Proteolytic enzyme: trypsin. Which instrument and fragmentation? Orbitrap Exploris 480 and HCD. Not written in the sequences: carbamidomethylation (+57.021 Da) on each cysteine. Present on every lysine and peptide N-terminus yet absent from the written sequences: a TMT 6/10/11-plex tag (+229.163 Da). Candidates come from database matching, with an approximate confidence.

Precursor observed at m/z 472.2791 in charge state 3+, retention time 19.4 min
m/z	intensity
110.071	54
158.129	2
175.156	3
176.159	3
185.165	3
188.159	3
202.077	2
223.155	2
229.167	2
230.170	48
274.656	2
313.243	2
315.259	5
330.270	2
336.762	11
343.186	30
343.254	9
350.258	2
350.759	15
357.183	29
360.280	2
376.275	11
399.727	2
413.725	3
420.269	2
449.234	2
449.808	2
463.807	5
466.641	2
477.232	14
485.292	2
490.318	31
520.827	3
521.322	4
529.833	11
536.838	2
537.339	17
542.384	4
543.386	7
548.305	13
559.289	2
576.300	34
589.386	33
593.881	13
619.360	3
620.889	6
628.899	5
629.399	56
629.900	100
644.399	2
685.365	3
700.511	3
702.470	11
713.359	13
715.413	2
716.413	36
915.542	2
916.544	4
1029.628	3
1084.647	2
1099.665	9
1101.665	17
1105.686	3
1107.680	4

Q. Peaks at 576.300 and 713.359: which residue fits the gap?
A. Observed 137.059, residue mass 137.059, matched to histidine (H).

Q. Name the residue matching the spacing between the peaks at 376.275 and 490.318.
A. The step is 114.043; asparagine (N) has residue mass 114.043 and matches it.

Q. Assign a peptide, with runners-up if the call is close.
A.
- SCVHIVNK (very high, 99%)

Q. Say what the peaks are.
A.
Imm-H 110.07
tag ion 230.17
b(4)++ 357.18
y(1) 376.28
b(5)++ 413.73
y(5)++ 420.27
a(2) 449.23
b(2) 477.23
y(2) 490.32
a(3) 548.31
b(3) 576.30
y(3) 589.39
a(4) 685.37
y(4) 702.47
b(4) 713.36

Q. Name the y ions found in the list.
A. y1, y2, y3, y4 and y5.